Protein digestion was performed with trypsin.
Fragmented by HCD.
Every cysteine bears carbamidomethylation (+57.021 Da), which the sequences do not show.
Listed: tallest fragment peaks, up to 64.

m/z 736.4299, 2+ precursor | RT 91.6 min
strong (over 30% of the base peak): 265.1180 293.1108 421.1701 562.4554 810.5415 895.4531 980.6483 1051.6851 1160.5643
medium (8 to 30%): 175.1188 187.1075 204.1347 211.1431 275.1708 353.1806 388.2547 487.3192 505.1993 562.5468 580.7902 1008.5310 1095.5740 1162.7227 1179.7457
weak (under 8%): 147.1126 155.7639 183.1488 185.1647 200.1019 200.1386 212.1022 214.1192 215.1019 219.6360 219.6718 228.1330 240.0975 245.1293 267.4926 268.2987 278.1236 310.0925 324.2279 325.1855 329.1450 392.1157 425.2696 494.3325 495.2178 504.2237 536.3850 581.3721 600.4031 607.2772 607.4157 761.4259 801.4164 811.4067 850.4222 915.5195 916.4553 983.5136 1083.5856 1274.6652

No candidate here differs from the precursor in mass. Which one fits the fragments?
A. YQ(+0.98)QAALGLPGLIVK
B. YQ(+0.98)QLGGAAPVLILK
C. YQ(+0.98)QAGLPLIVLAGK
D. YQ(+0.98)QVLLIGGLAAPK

C fits best. Matched fragment ions of the b and y series: 6 for A, 5 for B, 12 for C and 5 for D.

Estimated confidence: high, 99%
Fragment matches: {"147.11": "y1", "183.15": "int LP-CO", "187.11": "y2-NH3", "200.10": "int QA", "204.13": "y2", "211.14": "int LP", "265.12": "a2", "275.17": "y3", "293.11": "b2", "324.23": "int LPL", "329.15": "int Q(+0.98)QA", "388.25": "y4", "421.17": "b3", "487.32": "y5", "600.40": "y6", "607.42": "int PLIVLA", "810.54": "y8", "980.65": "y10", "1051.69": "y11", "1162.72": "y12-NH3", "1179.75": "y12"}